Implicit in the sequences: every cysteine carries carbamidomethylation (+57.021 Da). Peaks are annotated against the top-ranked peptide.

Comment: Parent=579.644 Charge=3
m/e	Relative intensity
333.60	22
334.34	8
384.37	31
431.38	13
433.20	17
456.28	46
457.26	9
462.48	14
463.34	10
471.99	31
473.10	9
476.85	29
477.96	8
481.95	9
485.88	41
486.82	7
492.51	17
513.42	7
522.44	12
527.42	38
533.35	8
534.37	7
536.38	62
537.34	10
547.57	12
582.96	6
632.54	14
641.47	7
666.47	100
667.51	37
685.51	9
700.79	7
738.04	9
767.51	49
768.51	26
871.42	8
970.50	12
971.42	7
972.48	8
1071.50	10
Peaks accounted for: 456.28 is y4; 666.47 is y6; 767.51 is y7; 384.37 is y7 2+; 871.42 is b7; 970.50 is b8; 485.88 is b8 2+; 1071.50 is b9; 536.38 is b9 2+; 641.47 is b11 2+; 476.85 is b8-H2O 2+; 527.42 is b9-H2O 2+; 632.54 is b11-H2O 2+; 457.26 is y4 iso1; 667.51 is y6 iso1; 768.51 is y7 iso1; 971.42 is b8 iso1
ID: LMHLDCTVTPLPLAR, probability 90%
Modifications: only the fixed ones | Theoretical neutral mass: 1735.9113 Da | Precursor neutral mass: 1735.910 Da

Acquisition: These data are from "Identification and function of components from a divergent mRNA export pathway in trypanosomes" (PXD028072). Sample organism: Trypanosoma cruzi Dm28c. Recorded for this sample: strain: Dm28c; treatment: pull-down bait TcSub2. Digested with trypsin. Data were collected on LTQ Orbitrap XL ETD. Expect fragment mass errors of up to 0.5 m/z.